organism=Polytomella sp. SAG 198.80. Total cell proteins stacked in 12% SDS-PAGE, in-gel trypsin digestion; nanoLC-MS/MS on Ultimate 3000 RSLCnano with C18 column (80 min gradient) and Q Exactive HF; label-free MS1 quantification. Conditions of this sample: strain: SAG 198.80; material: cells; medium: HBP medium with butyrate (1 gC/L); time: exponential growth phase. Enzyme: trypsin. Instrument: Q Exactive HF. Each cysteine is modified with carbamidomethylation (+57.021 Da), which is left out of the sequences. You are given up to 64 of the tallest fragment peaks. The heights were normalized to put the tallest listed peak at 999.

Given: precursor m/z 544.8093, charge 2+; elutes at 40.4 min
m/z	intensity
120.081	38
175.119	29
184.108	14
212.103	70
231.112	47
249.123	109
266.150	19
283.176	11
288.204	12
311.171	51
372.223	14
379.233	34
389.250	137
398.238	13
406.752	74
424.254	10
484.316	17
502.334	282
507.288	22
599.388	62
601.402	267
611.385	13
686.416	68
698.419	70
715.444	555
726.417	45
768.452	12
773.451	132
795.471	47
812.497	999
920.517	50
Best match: EFPNVLTLR (very high, 99%)
Modifications: none
Molecular formula: C50H81N13O14
Mass error: +1.3 ppm
Explained intensity: 84%
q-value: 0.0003
Source protein: RmlD-like substrate binding domain-containing protein (PPAR00522_LOCUS10480, A0A7S0YFU6)
Residues: 149-157
Labelled peaks:
immonium F	120.081
y1+	175.119
int PN-CO	184.108
int PN	212.103
a2+	249.123
y2+	288.204
int PNV	311.171
y3-NH3+	372.223
y3+	389.250
y7-NH3++	398.238
y7++	406.752
int PNVL	424.254
y4+	502.334
y5+	601.402
y6-NH3+	698.419
y6+	715.444
y7-NH3+	795.471
y7+	812.497